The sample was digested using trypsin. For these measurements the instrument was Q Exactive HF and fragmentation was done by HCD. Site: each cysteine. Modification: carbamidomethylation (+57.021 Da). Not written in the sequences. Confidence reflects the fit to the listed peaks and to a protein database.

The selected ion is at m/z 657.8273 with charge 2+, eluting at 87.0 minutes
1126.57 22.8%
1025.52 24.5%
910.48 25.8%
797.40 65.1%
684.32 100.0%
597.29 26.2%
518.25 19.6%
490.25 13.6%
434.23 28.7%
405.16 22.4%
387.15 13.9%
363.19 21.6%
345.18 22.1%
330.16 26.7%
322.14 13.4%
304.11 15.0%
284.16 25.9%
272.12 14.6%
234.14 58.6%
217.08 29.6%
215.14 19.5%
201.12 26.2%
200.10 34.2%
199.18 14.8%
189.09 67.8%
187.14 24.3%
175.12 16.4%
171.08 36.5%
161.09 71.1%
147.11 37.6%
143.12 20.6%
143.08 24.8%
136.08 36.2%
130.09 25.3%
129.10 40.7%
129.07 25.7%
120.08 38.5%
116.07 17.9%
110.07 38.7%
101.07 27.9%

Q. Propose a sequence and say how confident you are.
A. TSTDLISYAESK
Probability correct: 0.99

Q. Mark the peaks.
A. 129.10 [y1-18], 130.09 [y1-17], 136.08 [imm Y], 147.11 [y1], 161.09 [a2], 171.08 [b2-18], 189.09 [b2], 201.12 [int(IS)], 217.08 [int(TD)], 234.14 [y2], 272.12 [b3-18], 304.11 [int(STD)], 322.14 [int(SYA)], 330.16 [int(TDL)], 345.18 [y3-18], 363.19 [y3], 387.15 [b4-18], 405.16 [b4], 434.23 [y4], 597.29 [y5], 684.32 [y6], 797.40 [y7], 910.48 [y8], 1025.52 [y9], 1126.57 [y10]

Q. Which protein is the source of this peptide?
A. protein disulfide-isomerase (CELE_Y49E10.4, Q9XTU8, Caenorhabditis elegans), residues 251 to 262.

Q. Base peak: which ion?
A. The identity of the m/z 684.32 peak is y6: the last 6 residues (SYAESK), charge 1+.

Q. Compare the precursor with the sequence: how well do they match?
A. The expected m/z is 657.8248, making the error +3.8 ppm.